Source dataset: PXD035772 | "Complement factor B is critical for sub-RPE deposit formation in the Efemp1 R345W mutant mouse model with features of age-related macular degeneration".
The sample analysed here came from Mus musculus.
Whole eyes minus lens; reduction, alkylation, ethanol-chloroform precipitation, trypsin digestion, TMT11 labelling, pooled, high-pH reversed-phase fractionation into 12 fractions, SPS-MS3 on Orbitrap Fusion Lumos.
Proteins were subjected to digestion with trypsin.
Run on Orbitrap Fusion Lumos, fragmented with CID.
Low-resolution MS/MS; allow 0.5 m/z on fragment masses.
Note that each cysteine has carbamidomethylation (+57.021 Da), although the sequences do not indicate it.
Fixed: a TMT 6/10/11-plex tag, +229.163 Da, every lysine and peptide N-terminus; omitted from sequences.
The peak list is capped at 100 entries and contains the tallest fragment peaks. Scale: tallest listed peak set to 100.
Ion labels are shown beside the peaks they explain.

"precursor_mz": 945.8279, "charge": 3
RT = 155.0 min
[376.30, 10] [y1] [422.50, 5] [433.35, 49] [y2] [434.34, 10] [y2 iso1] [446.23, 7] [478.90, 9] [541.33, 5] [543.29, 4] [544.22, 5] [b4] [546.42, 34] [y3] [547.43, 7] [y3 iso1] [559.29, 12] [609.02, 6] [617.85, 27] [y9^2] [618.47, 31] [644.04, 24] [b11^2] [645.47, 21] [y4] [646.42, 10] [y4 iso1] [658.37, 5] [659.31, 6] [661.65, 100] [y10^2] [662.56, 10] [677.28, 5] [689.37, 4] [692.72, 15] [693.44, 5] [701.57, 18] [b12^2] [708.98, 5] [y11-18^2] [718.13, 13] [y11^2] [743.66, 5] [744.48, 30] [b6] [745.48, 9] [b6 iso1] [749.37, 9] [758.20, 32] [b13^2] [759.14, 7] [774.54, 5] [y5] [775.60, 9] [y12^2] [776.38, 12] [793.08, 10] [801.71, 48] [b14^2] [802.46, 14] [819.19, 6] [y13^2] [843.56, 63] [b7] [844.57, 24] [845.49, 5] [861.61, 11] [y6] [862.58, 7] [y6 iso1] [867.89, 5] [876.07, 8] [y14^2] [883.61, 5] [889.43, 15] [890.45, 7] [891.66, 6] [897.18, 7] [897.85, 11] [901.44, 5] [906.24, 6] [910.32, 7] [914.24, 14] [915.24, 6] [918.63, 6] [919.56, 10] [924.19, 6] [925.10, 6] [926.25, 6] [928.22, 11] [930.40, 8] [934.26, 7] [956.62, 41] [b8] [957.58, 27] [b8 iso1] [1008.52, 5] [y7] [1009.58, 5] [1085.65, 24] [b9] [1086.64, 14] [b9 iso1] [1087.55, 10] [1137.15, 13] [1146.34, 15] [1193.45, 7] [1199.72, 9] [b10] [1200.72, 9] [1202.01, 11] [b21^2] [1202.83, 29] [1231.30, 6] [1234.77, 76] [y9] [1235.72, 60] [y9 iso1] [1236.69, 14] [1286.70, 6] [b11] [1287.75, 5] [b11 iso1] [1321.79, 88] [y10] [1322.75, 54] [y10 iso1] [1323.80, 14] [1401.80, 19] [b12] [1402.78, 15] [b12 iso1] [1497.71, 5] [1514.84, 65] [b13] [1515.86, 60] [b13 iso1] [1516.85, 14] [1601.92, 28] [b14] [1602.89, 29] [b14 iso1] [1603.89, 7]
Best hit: AAGDTVVIENSDISPEM[Oxidation]SEVIGK 0.99
Modified residues: oxidation on M17 | Chemical formula: C115[13C]8H205N27[15N]2O44S | Calculated mass: 2834.4625 Da | Precursor error: -0.2 ppm | Bond coverage: 17 of 22 | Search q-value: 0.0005 | Protein match: Isoform 2 of Kinectin (Ktn1, Q61595-2) | Residues: 1173-1195 | Taxon: Mus musculus | Order not fixed by the main ion series: A1-D4, T5-V6, P15-E16